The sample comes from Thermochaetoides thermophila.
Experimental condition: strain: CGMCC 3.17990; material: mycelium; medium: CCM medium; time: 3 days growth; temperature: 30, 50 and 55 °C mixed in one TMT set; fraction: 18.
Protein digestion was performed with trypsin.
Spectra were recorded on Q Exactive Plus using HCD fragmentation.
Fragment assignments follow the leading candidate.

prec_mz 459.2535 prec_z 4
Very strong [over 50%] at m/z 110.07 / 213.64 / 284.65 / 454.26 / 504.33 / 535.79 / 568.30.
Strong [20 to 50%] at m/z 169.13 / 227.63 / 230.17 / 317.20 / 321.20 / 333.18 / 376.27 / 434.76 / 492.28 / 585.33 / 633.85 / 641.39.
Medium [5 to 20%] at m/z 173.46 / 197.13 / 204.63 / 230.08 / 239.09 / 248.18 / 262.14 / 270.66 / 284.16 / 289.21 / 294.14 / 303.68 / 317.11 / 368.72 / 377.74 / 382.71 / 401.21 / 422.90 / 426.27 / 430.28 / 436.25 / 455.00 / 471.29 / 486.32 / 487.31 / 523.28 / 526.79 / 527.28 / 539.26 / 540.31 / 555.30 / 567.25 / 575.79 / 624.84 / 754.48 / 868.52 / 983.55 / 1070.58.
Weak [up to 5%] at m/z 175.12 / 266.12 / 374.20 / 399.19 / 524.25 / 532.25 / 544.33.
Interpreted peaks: 504.33 y2, 454.26 b2, 284.65 b3++, 535.79 y7++, 568.30 b3, 110.07 H immonium, 641.39 y3, 376.27 y1, 321.20 y3++, 317.20 b1, 169.13 internal PV-CO, 230.17 tag ion, 633.85 y9++, 585.33 y8++, 492.28 y6++, 227.63 b2++, 333.18 b4++, 434.76 y5++, 426.27 a2, 527.28 y7-NH3++, 487.31 y2-NH3, 540.31 a3, 754.48 y4, 317.11 internal SN[+0.9840]N, 436.25 b2-H2O, 526.79 y7-H2O++, 197.13 internal PV, 377.74 y4++, 868.52 y5, 1070.58 y7, 422.90 y9+++, 486.32 y2-H2O, 624.84 y9-H2O++, 289.21 a1, 382.71 b5++, 983.55 y6, 230.08 internal N[+0.9840]N, 455.00 p-NH3++++, 284.16 internal PVS, 399.19 internal PVSN[+0.9840], 374.20 b5-NH3++, 532.25 b8-NH3++, 266.12 internal HQ
Best candidate: [+229.1629]-SHNPVSN[+0.9840]NLHQK[+229.1629]
Posterior probability: 0.98
PTMs: a TMT 6/10/11-plex tag on the N-terminus, deamidation on N7 and a TMT 6/10/11-plex tag on K12; Calculated monoisotopic mass: 1832.9899 Da; Intensity explained: 83%; Bond coverage: 11 of 11; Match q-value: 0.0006; Organism: Chaetomium thermophilum; Precursor neutral mass: 1832.985 Da; Stretches of unproven order: none